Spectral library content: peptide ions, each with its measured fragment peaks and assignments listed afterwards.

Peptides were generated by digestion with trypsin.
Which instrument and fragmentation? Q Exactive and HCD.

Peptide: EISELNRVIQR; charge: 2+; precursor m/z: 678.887
669.877 | 999 = precursor-H2O++
215.139 | 838 = a2+
175.119 | 809 = y1+
1097.607 | 402 = y9-NH3+
614.360 | 365 = y10++
768.445 | 261 = y6-NH3+
1182.646 | 249 = b10+
449.782 | 201 = y7++
1054.595 | 187 = b9+
243.132 | 170 = b2+
217.081 | 153 = internal SE
661.363 | 144
120.081 | 142
197.128 | 140
515.329 | 139 = y4+
881.526 | 137 = y7-NH3+
312.155 | 131 = b3-H2O+
286.149 | 130 = y2-NH3+
416.262 | 106 = y3+
466.241 | 104
303.175 | 100 = y2+
1200.648 | 97
225.124 | 91 = b2-H2O+
147.112 | 90
112.087 | 89 = Imm-R-NH3
1010.567 | 87 = y8-NH3+
441.200 | 87 = b4-H2O+
110.071 | 82
208.142 | 81
459.209 | 79 = b4+
301.901 | 75
1154.646 | 74 = a10+
941.500 | 72 = b8+
654.405 | 67 = y5-NH3+
158.092 | 65 = y1-NH3+
159.092 | 62
116.070 | 60
129.102 | 60
1097.363 | 60
199.071 | 56 = internal SE-H2O
130.086 | 54
1026.597 | 52 = a9+
136.075 | 51
261.160 | 50
842.428 | 47 = b7+
557.822 | 47 = y9++
773.412 | 47
599.344 | 46
924.498 | 45
843.445 | 44
127.112 | 44
549.310 | 44 = y9-NH3++
330.166 | 43 = b3+
660.338 | 43
874.457 | 42
208.114 | 41
215.115 | 41
130.096 | 40
441.268 | 39 = y7-NH3++
129.066 | 37
406.167 | 35
164.888 | 34
Certainty: very strong, 99%

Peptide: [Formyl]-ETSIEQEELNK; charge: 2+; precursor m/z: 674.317
328.113 | 999 = b3-H2O+
310.102 | 940
889.424 | 608 = y7+
241.080 | 508 = b2-H2O+
261.155 | 473 = y2+
129.102 | 383 = y1-H2O+
259.092 | 298 = b2+
147.112 | 284 = y1+
441.198 | 248 = b4-H2O+
632.328 | 248 = y5+
240.097 | 228 = internal EQ-H2O
346.123 | 216 = b3+
173.128 | 208 = internal SI-CO
503.280 | 206 = y4+
760.378 | 201 = y6+
743.351 | 195 = y6-NH3+
374.240 | 193 = y3+
157.133 | 167
175.119 | 166
120.081 | 166
130.086 | 164 = y1-NH3+
871.406 | 157 = y7-H2O+
369.138 | 156 = internal EQE-H2O
654.389 | 150
226.118 | 149
498.179 | 143
387.149 | 140 = internal EQE
1002.497 | 121 = y8+
136.075 | 120
244.129 | 119 = y2-NH3+
201.123 | 116 = internal SI
243.134 | 116 = internal IE
215.139 | 113 = internal IE-CO
872.397 | 111 = y7-NH3+
244.165 | 109
292.092 | 106
1089.529 | 100 = y9+
110.071 | 91
129.066 | 91
197.128 | 86
300.117 | 86
742.371 | 85 = y6-H2O+
258.107 | 83 = internal EQ
208.079 | 80
274.186 | 80
629.275 | 73
431.211 | 69 = internal TSIE
208.101 | 69
147.076 | 68
516.185 | 68
171.075 | 67
282.106 | 66
208.055 | 64
213.086 | 64
208.139 | 64
612.254 | 63
827.340 | 63 = b7-H2O+
759.428 | 62
228.135 | 62 = internal LN
202.083 | 60
158.044 | 60 = b1+
284.084 | 58
485.267 | 57 = y4-H2O+
372.177 | 56 = y6-NH3++
112.729 | 55
185.091 | 54
443.547 | 54
185.164 | 50
143.116 | 50
842.443 | 49
413.199 | 47
Certainty: strong, 90%

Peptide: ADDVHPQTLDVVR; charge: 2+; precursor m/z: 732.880
927.523 | 999 = y8+
110.071 | 404 = Imm-H
538.225 | 210 = b5+
510.229 | 209 = a5+
302.097 | 156 = b3+
373.255 | 131 = y3+
532.794 | 119 = y9++
523.790 | 102 = y9-H2O++
175.119 | 99 = y1+
1064.582 | 85 = y9+
237.134 | 74 = internal VH
464.265 | 70 = y8++
744.363 | 64
493.204 | 53
891.431 | 53
702.421 | 47 = y6+
373.173 | 43 = a4+
830.475 | 41 = y7+
639.845 | 36 = y11++
1092.487 | 31 = b10+
394.135 | 30
164.082 | 30
352.161 | 27 = internal DVH
219.115 | 27
235.119 | 26 = internal HP
582.330 | 26 = y10++
401.168 | 26 = b4+
910.497 | 25 = y8-NH3+
166.061 | 25
1004.517 | 24
555.282 | 24
488.281 | 22 = y4+
247.109 | 22
136.075 | 22
187.070 | 21 = b2+
129.101 | 20
187.107 | 20
226.117 | 20 = internal PQ
330.145 | 19
120.080 | 18
209.138 | 18 = internal VH-CO
779.368 | 18
220.107 | 18
601.362 | 17 = y5+
492.217 | 17
1218.635 | 17
136.086 | 17
1191.557 | 17 = b11+
355.158 | 16
348.158 | 16
813.442 | 16 = y7-NH3+
257.158 | 15 = y2-NH3+
878.430 | 15
341.143 | 15
327.163 | 15 = internal PQT
242.076 | 14
455.754 | 14 = y8-NH3++
439.157 | 14
110.079 | 14
520.211 | 13 = b5-H2O+
443.229 | 13
723.869 | 13 = precursor-H2O++
515.273 | 13
274.186 | 12 = y2+
909.512 | 11 = y8-H2O+
467.188 | 11 = internal DDVH
939.417 | 11
495.179 | 11
114.091 | 11
763.341 | 10 = b7+
921.408 | 10
279.107 | 10
Certainty: very strong, 99%